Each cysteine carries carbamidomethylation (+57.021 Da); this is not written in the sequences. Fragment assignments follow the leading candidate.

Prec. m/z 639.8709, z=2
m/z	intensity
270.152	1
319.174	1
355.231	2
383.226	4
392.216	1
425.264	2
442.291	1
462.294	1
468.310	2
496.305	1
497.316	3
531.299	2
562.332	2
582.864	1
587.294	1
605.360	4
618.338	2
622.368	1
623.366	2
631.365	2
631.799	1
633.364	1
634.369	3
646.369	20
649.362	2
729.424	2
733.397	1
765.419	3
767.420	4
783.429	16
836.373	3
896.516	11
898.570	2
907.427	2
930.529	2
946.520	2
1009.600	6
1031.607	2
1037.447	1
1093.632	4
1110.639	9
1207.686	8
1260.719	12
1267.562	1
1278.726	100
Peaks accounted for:
462.294: y4
646.369: y6
783.429: y7
392.216: y7(2+)
896.516: y8
1009.600: y9
1110.639: y10
1207.686: y11
383.226: b4
496.305: b5
633.364: b6
930.529: b9
531.299: y5-18
765.419: y7-18
1093.632: y10-17
355.231: a4
468.310: a5
631.365: prec-17(2+)
1278.726: prec
562.332: PTIIH internal
Best candidate: APTIIHPSLTTK
Chance of being right: 0.99
Precursor mass error: -5.5 ppm | Bond coverage: 8 of 11 | Species: Periconia digitata | Observed mass: 1277.727 Da

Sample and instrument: The sample derives from Periconia digitata. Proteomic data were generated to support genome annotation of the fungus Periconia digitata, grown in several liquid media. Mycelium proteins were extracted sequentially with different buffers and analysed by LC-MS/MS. Experimental condition: strain: Y3 (CNCM I-4278); material: mycelium. Digestion: trypsin. Run on timsTOF Pro.